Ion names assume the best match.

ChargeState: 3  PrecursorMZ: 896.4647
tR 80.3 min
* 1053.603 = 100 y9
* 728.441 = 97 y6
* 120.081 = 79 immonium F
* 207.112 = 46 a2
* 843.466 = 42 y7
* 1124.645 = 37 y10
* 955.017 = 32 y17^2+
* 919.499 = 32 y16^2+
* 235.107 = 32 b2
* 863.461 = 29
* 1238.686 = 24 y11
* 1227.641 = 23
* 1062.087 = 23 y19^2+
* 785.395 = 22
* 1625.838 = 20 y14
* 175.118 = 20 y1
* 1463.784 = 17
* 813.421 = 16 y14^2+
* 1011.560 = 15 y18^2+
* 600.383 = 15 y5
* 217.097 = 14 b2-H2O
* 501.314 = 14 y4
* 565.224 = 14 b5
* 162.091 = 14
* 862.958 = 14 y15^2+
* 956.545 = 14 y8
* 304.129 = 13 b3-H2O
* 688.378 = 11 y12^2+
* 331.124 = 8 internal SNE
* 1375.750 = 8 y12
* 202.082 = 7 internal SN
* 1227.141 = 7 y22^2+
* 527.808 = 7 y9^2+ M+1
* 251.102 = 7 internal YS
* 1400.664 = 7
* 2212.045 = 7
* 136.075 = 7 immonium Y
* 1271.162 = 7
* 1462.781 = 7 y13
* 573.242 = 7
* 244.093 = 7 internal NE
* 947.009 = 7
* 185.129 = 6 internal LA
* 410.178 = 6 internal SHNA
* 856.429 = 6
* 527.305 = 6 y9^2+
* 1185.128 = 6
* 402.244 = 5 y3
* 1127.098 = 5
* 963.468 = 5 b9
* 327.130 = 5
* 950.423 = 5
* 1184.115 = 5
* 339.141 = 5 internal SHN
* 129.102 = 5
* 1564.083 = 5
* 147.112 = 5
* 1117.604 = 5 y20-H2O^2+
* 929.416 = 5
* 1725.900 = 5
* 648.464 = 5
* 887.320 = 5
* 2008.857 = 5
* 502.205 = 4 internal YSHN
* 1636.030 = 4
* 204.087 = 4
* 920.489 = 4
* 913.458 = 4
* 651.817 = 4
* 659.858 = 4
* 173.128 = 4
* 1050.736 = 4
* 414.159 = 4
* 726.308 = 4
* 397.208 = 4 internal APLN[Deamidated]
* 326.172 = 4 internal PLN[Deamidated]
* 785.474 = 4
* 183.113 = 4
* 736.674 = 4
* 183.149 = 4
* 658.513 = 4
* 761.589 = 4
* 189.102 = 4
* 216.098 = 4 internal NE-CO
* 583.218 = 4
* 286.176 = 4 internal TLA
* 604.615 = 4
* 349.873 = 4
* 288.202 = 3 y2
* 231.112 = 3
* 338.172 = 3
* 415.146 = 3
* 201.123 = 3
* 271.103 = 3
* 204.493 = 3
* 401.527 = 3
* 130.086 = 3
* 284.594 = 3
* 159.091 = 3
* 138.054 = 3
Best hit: FSSNETLAIVYSHNAPLN[Deamidated]QVVNLR - 0.98
PTMs: deamidation on N18
Molecular formula: C119H187N33O38
Monoisotopic mass: 2686.3715 Da
Error: +0.3 ppm
Share of listed intensity explained: 72%
Bond coverage: 20 of 23
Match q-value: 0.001
From protein: Dolichyl-diphosphooligosaccharide--protein glycosyltransferase subunit 1 (OST1, P41543)
Location: 214-237
Measured neutral mass: 2686.372 Da

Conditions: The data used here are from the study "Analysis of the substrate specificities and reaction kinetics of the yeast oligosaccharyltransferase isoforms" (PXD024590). Species of origin: Saccharomyces cerevisiae. Peptides were generated by digestion with trypsin. Run on Q Exactive, fragmented with HCD.